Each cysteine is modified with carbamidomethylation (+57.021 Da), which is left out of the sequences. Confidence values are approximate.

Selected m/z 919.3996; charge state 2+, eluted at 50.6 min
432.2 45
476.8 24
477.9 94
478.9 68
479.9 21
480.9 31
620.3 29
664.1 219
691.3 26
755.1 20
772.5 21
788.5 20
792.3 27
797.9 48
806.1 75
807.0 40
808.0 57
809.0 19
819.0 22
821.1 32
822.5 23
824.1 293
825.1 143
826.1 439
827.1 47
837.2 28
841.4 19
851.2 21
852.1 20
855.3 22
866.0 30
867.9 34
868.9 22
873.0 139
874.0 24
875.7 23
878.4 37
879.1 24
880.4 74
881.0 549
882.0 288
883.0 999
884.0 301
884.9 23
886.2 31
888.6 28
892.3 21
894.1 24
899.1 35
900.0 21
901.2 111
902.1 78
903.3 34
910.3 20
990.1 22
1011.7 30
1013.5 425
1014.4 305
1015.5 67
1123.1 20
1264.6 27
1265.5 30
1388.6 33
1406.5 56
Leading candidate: NECGIEEDVTAGMPSTK - 0.90
Mods: only the fixed ones | Precursor error: -1.3 ppm | Share of listed intensity explained: 4% | Bonds covered: 5 of 16
Fragment matches: {"y4": 432.2, "y6": 620.3, "y7": 691.3, "y8": 792.3, "y12": 1264.6, "b13-H2O": 1388.6, "b13": 1406.5}

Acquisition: Digested with trypsin. Fragmentation mode: CID. MS2 resolution: low (0.5 m/z tolerance).